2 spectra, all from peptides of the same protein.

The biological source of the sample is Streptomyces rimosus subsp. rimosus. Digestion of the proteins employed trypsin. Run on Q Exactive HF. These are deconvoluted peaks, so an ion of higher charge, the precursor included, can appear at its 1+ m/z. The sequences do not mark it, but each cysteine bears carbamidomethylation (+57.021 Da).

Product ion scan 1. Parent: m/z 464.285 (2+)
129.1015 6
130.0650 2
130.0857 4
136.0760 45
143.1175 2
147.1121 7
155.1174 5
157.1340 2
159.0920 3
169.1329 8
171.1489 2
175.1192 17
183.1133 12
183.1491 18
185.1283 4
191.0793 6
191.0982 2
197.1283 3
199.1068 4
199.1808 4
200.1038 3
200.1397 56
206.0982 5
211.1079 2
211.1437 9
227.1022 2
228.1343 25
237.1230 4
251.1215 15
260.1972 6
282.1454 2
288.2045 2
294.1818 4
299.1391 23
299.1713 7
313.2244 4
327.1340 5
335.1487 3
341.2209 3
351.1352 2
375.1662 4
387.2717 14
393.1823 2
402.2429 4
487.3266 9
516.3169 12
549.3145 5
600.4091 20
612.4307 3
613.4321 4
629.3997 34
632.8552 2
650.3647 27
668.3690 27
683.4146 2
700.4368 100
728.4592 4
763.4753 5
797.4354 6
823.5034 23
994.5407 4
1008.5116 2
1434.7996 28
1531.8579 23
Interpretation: NLALELVR
Probability correct: 99%
Assignments:
129.1015 6 unknown
130.0650 2 unknown
130.0857 4 unknown
136.0760 45 unknown
143.1175 2 unknown
147.1121 7 unknown
155.1174 5 unknown
157.1340 2 unknown
159.0920 3 unknown
169.1329 8 unknown
171.1489 2 unknown
175.1192 17 y1+
183.1133 12 unknown
183.1491 18 unknown
185.1283 4 unknown
191.0793 6 unknown
191.0982 2 unknown
197.1283 3 unknown
199.1068 4 unknown
199.1808 4 unknown
200.1038 3 unknown
200.1397 56 a2+
206.0982 5 unknown
211.1079 2 b2-NH3+
211.1437 9 unknown
227.1022 2 unknown
228.1343 25 b2+
237.1230 4 unknown
251.1215 15 unknown
260.1972 6 unknown
282.1454 2 b3-NH3+
288.2045 2 unknown
294.1818 4 unknown
299.1391 23 unknown
299.1713 7 b3+
313.2244 4 unknown
327.1340 5 unknown
335.1487 3 unknown
341.2209 3 unknown
351.1352 2 unknown
375.1662 4 unknown
387.2717 14 y3+
393.1823 2 unknown
402.2429 4 unknown
487.3266 9 unknown
516.3169 12 y4+
549.3145 5 unknown
600.4091 20 unknown
612.4307 3 unknown
613.4321 4 unknown
629.3997 34 y5+
632.8552 2 unknown
650.3647 27 unknown
668.3690 27 unknown
683.4146 2 y6-NH3+
700.4368 100 y6+
728.4592 4 unknown
763.4753 5 unknown
797.4354 6 unknown
823.5034 23 unknown
994.5407 4 unknown
1008.5116 2 unknown
1434.7996 28 unknown
1531.8579 23 unknown

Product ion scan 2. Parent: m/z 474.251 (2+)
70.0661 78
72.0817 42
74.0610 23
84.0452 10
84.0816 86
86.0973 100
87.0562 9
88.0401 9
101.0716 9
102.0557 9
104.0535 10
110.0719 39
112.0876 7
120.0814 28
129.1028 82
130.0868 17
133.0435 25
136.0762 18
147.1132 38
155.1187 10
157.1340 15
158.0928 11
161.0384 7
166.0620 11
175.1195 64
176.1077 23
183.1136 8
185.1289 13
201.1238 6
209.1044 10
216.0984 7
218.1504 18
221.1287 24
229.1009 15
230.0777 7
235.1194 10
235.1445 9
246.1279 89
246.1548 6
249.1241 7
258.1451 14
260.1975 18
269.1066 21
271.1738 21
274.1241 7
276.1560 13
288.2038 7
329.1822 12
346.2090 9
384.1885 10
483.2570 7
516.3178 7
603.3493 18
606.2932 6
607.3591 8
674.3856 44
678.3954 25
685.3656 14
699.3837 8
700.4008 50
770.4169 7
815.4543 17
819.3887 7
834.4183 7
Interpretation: CLGGTLQAK
Probability correct: 98%
Assignments:
70.0661 78 unknown
72.0817 42 unknown
74.0610 23 imm(T)
84.0452 10 imm(Q-NH3)
84.0816 86 imm(K-NH3)
86.0973 100 imm(L/I)
87.0562 9 unknown
88.0401 9 unknown
101.0716 9 imm(Q)
102.0557 9 unknown
104.0535 10 unknown
110.0719 39 unknown
112.0876 7 unknown
120.0814 28 unknown
129.1028 82 y1-H2O+
130.0868 17 y1-NH3+
133.0435 25 a1+
136.0762 18 unknown
147.1132 38 y1+
155.1187 10 unknown
157.1340 15 unknown
158.0928 11 unknown
161.0384 7 unknown
166.0620 11 unknown
175.1195 64 unknown
176.1077 23 unknown
183.1136 8 unknown
185.1289 13 unknown
201.1238 6 y2-NH3+
209.1044 10 unknown
216.0984 7 internal GGT
218.1504 18 y2+
221.1287 24 unknown
229.1009 15 unknown
230.0777 7 unknown
235.1194 10 unknown
235.1445 9 unknown
246.1279 89 a2+
246.1548 6 unknown
249.1241 7 unknown
258.1451 14 unknown
260.1975 18 unknown
269.1066 21 unknown
271.1738 21 unknown
274.1241 7 b2+
276.1560 13 unknown
288.2038 7 unknown
329.1822 12 y3-NH3+
346.2090 9 y3+
384.1885 10 unknown
483.2570 7 unknown
516.3178 7 unknown
603.3493 18 unknown
606.2932 6 unknown
607.3591 8 unknown
674.3856 44 y7+
678.3954 25 unknown
685.3656 14 unknown
699.3837 8 unknown
700.4008 50 unknown
770.4169 7 unknown
815.4543 17 unknown
819.3887 7 unknown
834.4183 7 unknown

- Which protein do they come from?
  Fructose-1,6-bisphosphatase (glpX, A0ABY3YZG8).

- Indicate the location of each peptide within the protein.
  NLALELVR (20-27), CLGGTLQAK (240-248).

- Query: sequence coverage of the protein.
  17 out of 343 residues (5%).